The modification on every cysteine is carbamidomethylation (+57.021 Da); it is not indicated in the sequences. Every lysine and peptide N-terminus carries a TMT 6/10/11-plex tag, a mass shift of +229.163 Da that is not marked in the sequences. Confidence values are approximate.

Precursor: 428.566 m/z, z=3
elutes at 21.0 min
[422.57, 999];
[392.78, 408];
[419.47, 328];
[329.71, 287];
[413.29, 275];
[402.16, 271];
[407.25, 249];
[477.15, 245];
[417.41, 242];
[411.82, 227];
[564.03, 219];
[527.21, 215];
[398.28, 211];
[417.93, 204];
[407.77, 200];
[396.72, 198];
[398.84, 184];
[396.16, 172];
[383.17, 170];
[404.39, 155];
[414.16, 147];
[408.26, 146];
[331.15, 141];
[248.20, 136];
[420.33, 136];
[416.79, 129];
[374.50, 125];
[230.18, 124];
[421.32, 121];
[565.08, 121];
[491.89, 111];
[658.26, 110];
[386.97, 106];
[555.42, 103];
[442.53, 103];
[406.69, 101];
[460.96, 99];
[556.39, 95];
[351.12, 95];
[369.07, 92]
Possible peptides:
* CHVPETRR (prob. 0.85)
* something unlisted (prob. 0.15)
Elemental formula: C50[13C]4H91N18[15N]O15S; Calculated mass: 1282.6767 Da; Backbone bonds with an ion: 4 of 7; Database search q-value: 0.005
Peaks accounted for: 329.71 is y5++ | 331.15 is y2 | 422.57 is precursor-H2O+++ | 477.15 is b6++ | 527.21 is b2 | 555.42 is b7++ | 658.26 is y5

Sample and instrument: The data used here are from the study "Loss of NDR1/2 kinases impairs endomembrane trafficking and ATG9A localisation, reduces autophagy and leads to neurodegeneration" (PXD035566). organism=Mus musculus. The study asks how loss of the kinases NDR1 and NDR2 in neurons affects brain proteostasis, endocytosis and autophagy. Hippocampi from five neuron-specific Ndr1/2 double knockout mice and five control littermates at postnatal day 20 were TMT 10-plex labelled and analysed for total proteome and phosphoproteome. Only two runs are deposited: one high-pH fraction of the total proteome acquired with two fragmentation methods. Sample conditions: strain: C57BL/6J background; material: hippocampus; time: postnatal day 20; extract: total proteome (phospho-enrichment flow-through), high-pH reversed-phase fraction; tmt mix: 5 control and 5 Ndr1/2 double knockout hippocampi; fraction: high-pH fraction 4. The peptides come from proteins digested with trypsin. Mass spectrometer Orbitrap Eclipse, fragmentation CID. Low-resolution MS/MS; allow 0.5 m/z on fragment masses.